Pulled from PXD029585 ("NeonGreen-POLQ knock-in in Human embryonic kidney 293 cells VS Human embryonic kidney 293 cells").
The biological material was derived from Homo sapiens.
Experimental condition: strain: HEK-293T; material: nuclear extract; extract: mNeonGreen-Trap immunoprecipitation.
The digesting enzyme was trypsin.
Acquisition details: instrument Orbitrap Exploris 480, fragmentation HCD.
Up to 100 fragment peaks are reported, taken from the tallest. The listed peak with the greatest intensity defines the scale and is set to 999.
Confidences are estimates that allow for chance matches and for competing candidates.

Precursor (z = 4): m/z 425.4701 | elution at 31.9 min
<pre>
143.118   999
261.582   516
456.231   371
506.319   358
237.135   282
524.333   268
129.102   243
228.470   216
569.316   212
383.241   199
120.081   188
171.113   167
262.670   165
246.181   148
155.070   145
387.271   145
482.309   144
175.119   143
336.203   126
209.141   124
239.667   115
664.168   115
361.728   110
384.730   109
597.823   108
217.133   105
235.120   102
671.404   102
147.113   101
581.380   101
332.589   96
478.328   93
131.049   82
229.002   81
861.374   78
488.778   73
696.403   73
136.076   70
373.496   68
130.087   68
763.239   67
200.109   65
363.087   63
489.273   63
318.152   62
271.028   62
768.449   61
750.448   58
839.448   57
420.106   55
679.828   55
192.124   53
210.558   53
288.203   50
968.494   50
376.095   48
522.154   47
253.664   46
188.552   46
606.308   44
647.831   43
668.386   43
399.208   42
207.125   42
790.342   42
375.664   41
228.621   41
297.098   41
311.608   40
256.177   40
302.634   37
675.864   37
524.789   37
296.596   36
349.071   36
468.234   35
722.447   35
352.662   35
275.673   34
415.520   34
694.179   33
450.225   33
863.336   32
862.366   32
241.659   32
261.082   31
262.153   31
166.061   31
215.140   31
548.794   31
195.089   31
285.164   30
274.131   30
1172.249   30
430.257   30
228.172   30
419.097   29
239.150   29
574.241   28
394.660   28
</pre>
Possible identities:
  GIAVM[+15.9949]DKEGNVLGHSR	99%
Elemental formula: C70H119N23O24S | Calculated monoisotopic mass: 1697.8519 Da | Precursor error: -0.4 ppm | Share of listed intensity explained: 26% | Cleavages seen: 12 of 15 | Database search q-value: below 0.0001 | Protein: Sideroflexin-4 (SFXN4, Q6P4A7) | Residues: 224-239 | Protein's organism: Homo sapiens | Observed mass: 1697.851 Da | Stretches of unproven order: G1-I2, A3-V4, G9-N10
Peaks accounted for: a2 at 143.118, y4 at 456.231, y5 at 569.316, b2 at 171.113, y1 at 175.119, y3++ at 200.109, y8 at 839.448, y12++ at 679.828, y9 at 968.494, y11++ at 606.308, y12-CH4SO++ at 647.831, y6 at 668.386, y3 at 399.208, y4++ at 228.621, b9-H2O++ at 450.225, y2 at 262.153, y10++ at 548.794, y5++ at 285.164
Probable co-eluting peptide: VRLHPFHVIR (3+), giving b2 at 256.177, y2 at 288.203, y3 at 387.271, b4 at 506.319, y4 at 524.333, y5 at 671.404, y6 at 768.449